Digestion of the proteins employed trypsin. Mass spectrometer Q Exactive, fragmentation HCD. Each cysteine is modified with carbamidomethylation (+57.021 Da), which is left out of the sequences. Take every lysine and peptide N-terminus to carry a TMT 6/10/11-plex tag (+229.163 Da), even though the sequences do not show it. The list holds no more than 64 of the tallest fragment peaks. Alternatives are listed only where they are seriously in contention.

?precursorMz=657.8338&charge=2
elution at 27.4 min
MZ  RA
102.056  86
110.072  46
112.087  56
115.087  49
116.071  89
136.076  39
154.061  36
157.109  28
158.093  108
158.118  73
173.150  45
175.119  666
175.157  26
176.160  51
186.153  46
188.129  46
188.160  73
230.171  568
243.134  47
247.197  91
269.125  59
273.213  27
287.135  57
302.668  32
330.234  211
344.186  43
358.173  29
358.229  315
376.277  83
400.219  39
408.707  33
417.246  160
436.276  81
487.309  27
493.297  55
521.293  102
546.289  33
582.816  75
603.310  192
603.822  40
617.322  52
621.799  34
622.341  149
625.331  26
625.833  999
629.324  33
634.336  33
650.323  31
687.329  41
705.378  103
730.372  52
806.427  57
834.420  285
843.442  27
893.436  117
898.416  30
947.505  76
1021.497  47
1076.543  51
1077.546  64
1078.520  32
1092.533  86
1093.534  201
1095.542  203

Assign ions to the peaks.
ion	m/z
y1	175.119
y3	417.246
y4	546.289
b1	358.229
b2	521.293
b3	622.341
b5	898.416
y1-H2O	157.109
y1-NH3	158.093
y2-NH3	287.135
y3-NH3	400.219
y5-CH4SO	629.324
y6-CH4SO	730.372
y7-CH4SO	893.436
b4-CH4SO	705.378
b5-CH4SO	834.420
b6-CH4SO	947.505
b7-CH4SO	1076.543
a1	330.234
a2	493.297
precursor-CH4SO++	625.833
imm. E	102.056
imm. R-NH3	112.087
imm. Y	136.076
intact tag	230.171
b7-CH4SO iso1	1077.546

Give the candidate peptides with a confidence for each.
1. QYTM(ox)ELER: 0.99

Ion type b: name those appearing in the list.
b1, b2, b3 and b5.